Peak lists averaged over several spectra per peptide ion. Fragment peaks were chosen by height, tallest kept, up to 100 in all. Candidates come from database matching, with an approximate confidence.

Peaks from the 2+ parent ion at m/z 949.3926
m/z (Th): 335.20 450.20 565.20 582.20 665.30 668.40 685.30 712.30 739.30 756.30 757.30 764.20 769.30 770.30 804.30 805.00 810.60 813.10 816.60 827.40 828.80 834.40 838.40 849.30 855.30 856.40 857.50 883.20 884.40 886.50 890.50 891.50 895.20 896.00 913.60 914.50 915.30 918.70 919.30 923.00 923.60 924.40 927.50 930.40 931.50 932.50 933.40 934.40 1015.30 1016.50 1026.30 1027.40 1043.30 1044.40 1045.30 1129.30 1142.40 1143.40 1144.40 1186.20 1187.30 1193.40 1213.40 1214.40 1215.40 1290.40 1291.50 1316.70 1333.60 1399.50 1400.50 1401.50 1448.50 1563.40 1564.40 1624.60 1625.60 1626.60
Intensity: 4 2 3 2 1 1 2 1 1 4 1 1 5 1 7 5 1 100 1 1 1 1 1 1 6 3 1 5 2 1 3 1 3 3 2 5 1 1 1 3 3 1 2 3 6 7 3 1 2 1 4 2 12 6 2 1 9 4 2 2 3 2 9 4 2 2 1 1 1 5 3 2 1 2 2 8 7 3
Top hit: C(cam)IPQWAVC(cam)NGFDDC(cam)R, probability 99%
Modifications: carbamidomethylation on C1, carbamidomethylation on C8 and carbamidomethylation on C14; Calculated monoisotopic mass: 1896.7706 Da; Intensity explained: 65%; Order not shown by the fragments: C1-I2, P3-Q4, G10-F11, C14-R15
Interpreted peaks: 813.10 [y(13)++], 1043.30 [y(8)], 1213.40 [y(10)], 1142.40 [y(9)], 1624.60 [y(13)], 1625.60 [y(13) iso1], 1044.40 [y(8) iso1], 855.30 [b(7)], 1399.50 [y(11)], 883.20 [y(7)], 769.30 [y(6)], 335.20 [y(2)], 1143.40 [y(9) iso1], 1214.40 [y(10) iso1], 756.30 [b(6)], 1026.30 [y(8)-NH3], 1400.50 [y(11) iso1], 856.40 [b(7) iso1], 565.20 [y(4)], 450.20 [y(3)], 1015.30 [b(8)], 685.30 [b(5)], 1027.40 [y(8)-NH3 iso1], 757.30 [b(6) iso1], 770.30 [y(6) iso1]

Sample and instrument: Species of origin: Rattus norvegicus. Spectra were acquired by CID fragmentation. Fragment masses are of low resolution, good to about 0.5 m/z.